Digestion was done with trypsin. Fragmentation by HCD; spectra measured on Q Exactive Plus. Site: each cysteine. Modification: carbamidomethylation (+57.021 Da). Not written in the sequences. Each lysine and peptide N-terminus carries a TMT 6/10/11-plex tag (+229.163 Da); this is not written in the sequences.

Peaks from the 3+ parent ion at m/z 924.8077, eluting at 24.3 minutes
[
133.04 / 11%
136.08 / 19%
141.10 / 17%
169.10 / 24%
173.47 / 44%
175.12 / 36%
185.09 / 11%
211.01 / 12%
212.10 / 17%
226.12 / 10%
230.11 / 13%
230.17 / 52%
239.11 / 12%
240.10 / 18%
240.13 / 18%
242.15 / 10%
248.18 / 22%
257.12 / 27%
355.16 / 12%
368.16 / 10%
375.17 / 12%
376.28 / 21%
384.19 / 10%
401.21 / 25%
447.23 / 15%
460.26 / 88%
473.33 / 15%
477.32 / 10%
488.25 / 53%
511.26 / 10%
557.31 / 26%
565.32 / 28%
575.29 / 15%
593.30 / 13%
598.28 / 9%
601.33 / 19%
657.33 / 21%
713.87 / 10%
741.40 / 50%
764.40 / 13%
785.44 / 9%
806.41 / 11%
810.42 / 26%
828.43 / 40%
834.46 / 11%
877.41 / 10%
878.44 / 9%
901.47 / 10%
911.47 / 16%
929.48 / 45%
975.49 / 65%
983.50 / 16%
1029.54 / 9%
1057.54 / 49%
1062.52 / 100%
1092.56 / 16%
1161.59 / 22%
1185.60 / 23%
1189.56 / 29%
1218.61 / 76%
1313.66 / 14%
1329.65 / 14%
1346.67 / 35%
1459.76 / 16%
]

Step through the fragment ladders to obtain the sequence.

The neutral mass is 2771.401 Da for the 3+ precursor at m/z 924.8077.

y-ion ladder, read starting at the C-terminus, from H2O plus a proton (19.018):
y1 175.12: +156.10 = R
y3 401.21: +226.09 = possibly E + P
y4 488.25: +87.04 = S
y5 601.33: +113.08 = L/I
y6 764.40: +163.07 = Y
y7 878.44: +114.04 = N
y8 975.49: +97.05 = P
y9 1062.52: +87.03 = S
y10 1161.59: +99.07 = V
y11 1218.61: +57.02 = G
y12 1346.67: +128.06 = Q
y13 1459.76: +113.09 = L/I
Between the last y ion and the whole peptide (MH+): 1312.65 = an unresolved gap

b ions: N-terminus first, starting mass one proton (1.007):
b2 460.26: +459.25 = possibly E + T, or M + V, after taking off the terminal +229.16
b3 557.31: +97.05 = P
b5 741.40: +184.09 = possibly P + S
b6 828.43: +87.03 = S
b7 929.48: +101.05 = T
b8 1057.54: +128.06 = Q
b9 1185.60: +128.06 = Q
b10 1313.66: +128.06 = Q

That gives [459.25 Da]P[184.09 Da]STQQQLQGVSPNYLS[226.09 Da]R; these steps do not settle the rest. Mass does not tell L from I, so L stands for either.

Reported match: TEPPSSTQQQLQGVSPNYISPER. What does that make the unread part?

(+229.16)-TE accounts for the 459.25 gap (calc. 459.253).
PS accounts for the 184.09 gap (calc. 184.085).
PE accounts for the 226.09 gap (calc. 226.095).
Peptide mass: 2771.393 Da (calculated).

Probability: 0.99
Fragment ions:
* 136.08 = Imm-Y
* 175.12 = y1+
* 185.09 = internal PS
* 212.10 = internal PN
* 230.11 = internal TQ
* 230.17 = cleaved tag
* 242.15 = internal QL
* 257.12 = internal QQ
* 375.17 = internal PNY
* 384.19 = y3-NH3+
* 401.21 = y3+
* 460.26 = b2+
* 488.25 = y4+
* 557.31 = b3+
* 575.29 = internal PNYIS
* 598.28 = internal PPSSTQ
* 601.33 = y5+
* 741.40 = b5+
* 764.40 = y6+
* 810.42 = b6-H2O+
* 828.43 = b6+
* 878.44 = y7+
* 911.47 = b7-H2O+
* 929.48 = b7+
* 975.49 = y8+
* 1029.54 = a8+
* 1057.54 = b8+
* 1062.52 = y9+
* 1161.59 = y10+
* 1185.60 = b9+
* 1218.61 = y11+
* 1313.66 = b10+
* 1329.65 = y12-NH3+
* 1346.67 = y12+
* 1459.76 = y13+